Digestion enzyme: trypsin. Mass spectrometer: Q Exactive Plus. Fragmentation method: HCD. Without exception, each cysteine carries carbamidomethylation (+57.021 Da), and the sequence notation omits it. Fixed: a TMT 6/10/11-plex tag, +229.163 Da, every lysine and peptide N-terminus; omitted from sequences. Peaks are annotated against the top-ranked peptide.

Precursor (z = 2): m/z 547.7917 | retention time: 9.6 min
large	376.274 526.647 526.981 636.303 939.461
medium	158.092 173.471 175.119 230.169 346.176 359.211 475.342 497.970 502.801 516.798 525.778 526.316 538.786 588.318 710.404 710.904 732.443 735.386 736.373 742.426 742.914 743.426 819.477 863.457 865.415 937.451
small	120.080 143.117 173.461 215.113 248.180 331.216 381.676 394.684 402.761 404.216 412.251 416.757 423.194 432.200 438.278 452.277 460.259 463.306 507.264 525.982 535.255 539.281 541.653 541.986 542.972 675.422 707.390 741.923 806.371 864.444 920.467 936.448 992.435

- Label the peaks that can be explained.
  - Imm-F, 120.080
- y1-17, 158.092
- y1, 175.119
- y2-17, 215.113
- intact tag, 230.169
- a1, 331.216
- b1, 359.211
- b2, 460.259
- y4, 507.264
- parent-18^2, 538.786
- parent-17^2, 539.281
- b3, 588.318
- a4, 707.390
- b4, 735.386
- y6, 736.373
- b6, 920.467

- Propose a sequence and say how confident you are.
  ETQFQGR (prob. 0.99)

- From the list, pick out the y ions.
  y1, y4 and y6.